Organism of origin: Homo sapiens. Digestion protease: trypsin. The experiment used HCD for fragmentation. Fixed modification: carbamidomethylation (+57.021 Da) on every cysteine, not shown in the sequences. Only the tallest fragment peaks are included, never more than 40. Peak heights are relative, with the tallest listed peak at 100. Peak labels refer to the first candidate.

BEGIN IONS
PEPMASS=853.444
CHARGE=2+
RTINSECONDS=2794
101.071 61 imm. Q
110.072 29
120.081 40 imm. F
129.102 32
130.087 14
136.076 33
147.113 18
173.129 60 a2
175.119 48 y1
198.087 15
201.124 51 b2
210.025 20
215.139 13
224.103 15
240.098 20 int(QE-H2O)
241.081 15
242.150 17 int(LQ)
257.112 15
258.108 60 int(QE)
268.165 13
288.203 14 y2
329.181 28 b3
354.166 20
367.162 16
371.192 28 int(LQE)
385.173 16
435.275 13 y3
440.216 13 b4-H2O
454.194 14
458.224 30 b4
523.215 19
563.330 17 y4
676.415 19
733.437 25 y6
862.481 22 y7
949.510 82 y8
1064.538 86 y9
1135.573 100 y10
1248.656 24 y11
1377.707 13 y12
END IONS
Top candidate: SLQELAN(+0.98)SEAVQFLR
Estimated probability: 99%
PTMs: deamidation on N7
Formula: C74H120N20O26
Calculated mass: 1704.8683 Da
Backbone bonds with an ion: 12 of 14
Protein: Synaptogyrin-4 (SYNGR4, O95473)
Residues: 6-20
Organism: Homo sapiens